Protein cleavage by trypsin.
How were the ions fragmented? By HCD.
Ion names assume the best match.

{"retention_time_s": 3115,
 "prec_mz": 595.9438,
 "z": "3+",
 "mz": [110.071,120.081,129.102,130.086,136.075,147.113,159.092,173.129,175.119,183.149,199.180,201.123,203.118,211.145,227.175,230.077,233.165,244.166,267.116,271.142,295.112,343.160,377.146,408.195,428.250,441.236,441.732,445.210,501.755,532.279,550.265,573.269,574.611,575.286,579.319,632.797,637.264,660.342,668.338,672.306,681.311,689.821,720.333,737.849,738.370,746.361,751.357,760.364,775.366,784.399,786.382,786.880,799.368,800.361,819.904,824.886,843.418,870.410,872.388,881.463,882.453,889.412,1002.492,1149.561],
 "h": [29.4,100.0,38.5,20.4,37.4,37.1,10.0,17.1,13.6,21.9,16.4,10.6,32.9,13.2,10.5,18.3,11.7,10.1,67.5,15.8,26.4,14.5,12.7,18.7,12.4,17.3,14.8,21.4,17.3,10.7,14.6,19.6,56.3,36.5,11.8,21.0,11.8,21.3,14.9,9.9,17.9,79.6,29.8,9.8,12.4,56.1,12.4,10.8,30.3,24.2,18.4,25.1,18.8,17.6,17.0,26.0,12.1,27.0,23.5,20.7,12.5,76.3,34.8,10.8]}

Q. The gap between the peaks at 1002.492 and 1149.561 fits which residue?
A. Subtraction gives 147.069, which matches the residue mass of phenylalanine (F) (147.068).

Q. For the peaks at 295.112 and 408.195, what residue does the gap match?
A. Observed difference: 113.083. Matching residue: leucine or isoleucine (L/I). Residue mass: 113.084.

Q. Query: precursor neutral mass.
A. 1784.810 Da, the result of (m/z minus 1.00728) times 3.

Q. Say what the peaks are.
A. 147.113: y1, 532.279: y4, 660.342: y5, 775.366: y6, 889.412: y7, 445.210: y7²⁺, 1002.492: y8, 501.755: y8²⁺, 1149.561: y9, 575.286: y9²⁺, 632.797: y10²⁺, 689.821: y11²⁺, 746.361: y12²⁺, 819.904: y13²⁺, 295.112: b2, 408.195: b3, 637.264: b5, 129.102: y1-H2O, 130.086: y1-NH3, 872.388: y7-NH3, 681.311: y11-NH3²⁺, 737.849: y12-NH3²⁺, 573.269: b5-CH4SO, 720.333: b6-CH4SO, 267.116: a2, 574.611: precursor-CH4SO³⁺, 230.077: internal ND, 343.160: internal LND, 377.146: internal NDF, 120.081: F immonium

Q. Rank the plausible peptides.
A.
#1 M(ox)FLNDFLNDQNRDK: 0.99

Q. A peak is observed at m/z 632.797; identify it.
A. The peak at m/z 632.797 belongs to y10²⁺, i.e. the last 10 residues (DFLNDQNRDK), charge 2+.

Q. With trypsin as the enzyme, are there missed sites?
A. Missed cleavages: 1; C-terminal to R12.

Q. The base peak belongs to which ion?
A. m/z 120.081: F immonium, the immonium ion of phenylalanine.